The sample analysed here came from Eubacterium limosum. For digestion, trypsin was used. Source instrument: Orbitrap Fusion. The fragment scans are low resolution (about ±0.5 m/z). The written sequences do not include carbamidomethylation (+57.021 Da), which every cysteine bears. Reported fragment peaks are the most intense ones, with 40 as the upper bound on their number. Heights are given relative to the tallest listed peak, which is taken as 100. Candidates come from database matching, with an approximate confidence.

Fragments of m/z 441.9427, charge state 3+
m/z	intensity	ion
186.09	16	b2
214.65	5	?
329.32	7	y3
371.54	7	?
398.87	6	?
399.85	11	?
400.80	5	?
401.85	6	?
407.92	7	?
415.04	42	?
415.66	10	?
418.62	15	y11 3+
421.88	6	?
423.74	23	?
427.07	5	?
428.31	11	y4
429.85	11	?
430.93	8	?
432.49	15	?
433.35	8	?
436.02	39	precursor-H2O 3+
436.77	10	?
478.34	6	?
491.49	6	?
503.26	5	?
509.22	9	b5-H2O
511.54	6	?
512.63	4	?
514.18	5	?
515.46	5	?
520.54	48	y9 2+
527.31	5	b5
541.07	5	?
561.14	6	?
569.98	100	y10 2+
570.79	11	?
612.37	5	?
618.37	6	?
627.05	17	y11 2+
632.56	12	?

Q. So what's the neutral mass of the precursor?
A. Applying (m/z − 1.00728) × 3 yields 1322.806 Da.

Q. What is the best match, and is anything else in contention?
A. ANVELIKKVGPR (prob. 99%)

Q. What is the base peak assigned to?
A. Assignment for m/z 569.98: y10 2+, i.e. the last 10 residues (VELIKKVGPR), charge 2+.

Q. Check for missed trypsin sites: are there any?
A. missed=2; after K7 and K8.

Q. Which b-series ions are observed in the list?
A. b2 and b5.